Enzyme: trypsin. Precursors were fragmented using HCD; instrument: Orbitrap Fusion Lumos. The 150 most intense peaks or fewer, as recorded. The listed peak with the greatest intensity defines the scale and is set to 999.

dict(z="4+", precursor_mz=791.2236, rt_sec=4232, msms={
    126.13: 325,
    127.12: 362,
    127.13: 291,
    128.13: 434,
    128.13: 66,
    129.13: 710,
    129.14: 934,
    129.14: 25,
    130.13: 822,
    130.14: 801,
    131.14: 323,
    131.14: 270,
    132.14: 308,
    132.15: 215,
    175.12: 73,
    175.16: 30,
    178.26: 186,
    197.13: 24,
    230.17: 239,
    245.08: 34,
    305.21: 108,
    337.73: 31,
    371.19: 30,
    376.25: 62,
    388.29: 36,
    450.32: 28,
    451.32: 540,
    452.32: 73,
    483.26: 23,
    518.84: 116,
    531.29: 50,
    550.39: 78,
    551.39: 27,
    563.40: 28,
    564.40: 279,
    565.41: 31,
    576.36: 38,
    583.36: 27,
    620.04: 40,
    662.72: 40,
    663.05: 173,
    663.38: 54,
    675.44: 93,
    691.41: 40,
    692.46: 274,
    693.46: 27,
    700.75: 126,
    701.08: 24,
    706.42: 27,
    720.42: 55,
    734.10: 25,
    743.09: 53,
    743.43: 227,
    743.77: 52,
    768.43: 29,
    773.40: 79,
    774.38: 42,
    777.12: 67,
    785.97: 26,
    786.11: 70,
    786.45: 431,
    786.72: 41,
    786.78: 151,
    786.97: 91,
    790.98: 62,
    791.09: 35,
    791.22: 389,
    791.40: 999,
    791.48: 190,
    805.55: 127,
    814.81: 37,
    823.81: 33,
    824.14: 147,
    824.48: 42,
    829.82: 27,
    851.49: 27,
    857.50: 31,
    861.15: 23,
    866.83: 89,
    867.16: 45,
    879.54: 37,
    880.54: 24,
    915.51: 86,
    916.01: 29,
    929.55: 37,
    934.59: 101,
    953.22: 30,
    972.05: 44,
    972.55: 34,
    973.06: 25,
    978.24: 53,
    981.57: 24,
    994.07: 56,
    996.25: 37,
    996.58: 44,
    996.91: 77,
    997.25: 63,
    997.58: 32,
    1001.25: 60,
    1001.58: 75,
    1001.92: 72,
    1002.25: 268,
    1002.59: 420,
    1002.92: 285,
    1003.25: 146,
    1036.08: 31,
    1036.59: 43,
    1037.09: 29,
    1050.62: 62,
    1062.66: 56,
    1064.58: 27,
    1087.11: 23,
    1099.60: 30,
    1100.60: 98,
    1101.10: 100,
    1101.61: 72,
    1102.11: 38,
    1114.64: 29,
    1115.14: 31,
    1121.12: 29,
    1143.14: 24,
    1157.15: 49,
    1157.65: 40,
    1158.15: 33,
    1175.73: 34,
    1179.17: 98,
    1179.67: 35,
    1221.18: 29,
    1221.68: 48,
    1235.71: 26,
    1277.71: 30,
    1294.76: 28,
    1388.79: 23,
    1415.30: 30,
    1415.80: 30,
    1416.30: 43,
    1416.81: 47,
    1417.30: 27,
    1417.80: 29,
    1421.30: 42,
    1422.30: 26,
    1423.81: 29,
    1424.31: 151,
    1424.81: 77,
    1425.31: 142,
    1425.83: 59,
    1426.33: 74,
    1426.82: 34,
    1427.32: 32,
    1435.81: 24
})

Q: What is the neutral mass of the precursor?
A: Neutral mass: 3160.865 Da; formula: (m/z − 1.00728) × 4.

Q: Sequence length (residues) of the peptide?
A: Residue count: 16.

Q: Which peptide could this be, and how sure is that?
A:
1) (tmtpro)-ALK(tmtpro)DEEK(tmtpro)MELQEIQLK(tmtpro) [very high]

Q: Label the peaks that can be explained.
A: {"129.14": "tag reporter", "130.13": "tag reporter", "130.14": "tag reporter", "129.13": "tag reporter", "451.32": "y(1)", "128.13": "tag reporter", "786.45": "b(12)^3", "791.22": "precursor^4", "127.12": "tag reporter", "126.13": "tag reporter", "131.14": "tag reporter", "132.14": "tag reporter", "127.13": "tag reporter", "564.40": "y(2)", "692.46": "y(3)", "131.14": "tag reporter", "743.43": "b(11)^3", "132.15": "tag reporter", "791.48": "precursor^4 iso1", "663.05": "b(9)^3", "786.78": "b(12)^3 iso1", "824.14": "b(13)^3", "805.55": "y(4)", "700.75": "b(10)^3", "518.84": "b(4)^2", "305.21": "tag ion", "934.59": "y(5)", "1179.17": "b(12)^2", "675.44": "y(3)-NH3", "786.97": "precursor-NH3^4", "866.83": "b(14)^3", "452.32": "y(1) iso1", "128.13": "tag reporter", "376.25": "b(1)", "1050.62": "b(10)^2", "1062.66": "y(6)", "994.07": "b(9)^2", "663.38": "b(9)^3 iso1", "743.77": "b(11)^3 iso1", "867.16": "b(14)^3 iso1", "824.48": "b(13)^3 iso1", "786.72": "precursor-H2O^4", "620.04": "b(8)^3", "576.36": "b(7)^3", "929.55": "b(8)^2", "1179.67": "b(12)^2 iso1", "1175.73": "y(7)", "245.08": "internal DE", "565.41": "y(2) iso1", "1115.14": "b(11)^2 iso1", "371.19": "internal ELQ", "1114.64": "b(11)^2", "1121.12": "y(13)^2", "1294.76": "b(6)", "583.36": "b(5)^2", "1235.71": "b(13)^2", "129.14": "tag reporter", "1435.81": "y(9)", "701.08": "b(10)^3 iso1"}

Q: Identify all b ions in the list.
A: b1, b4, b5, b6, b7, b8, b9, b10, b11, b12, b13 and b14.

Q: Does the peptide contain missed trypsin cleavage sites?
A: The count is 2, after K3 and K7.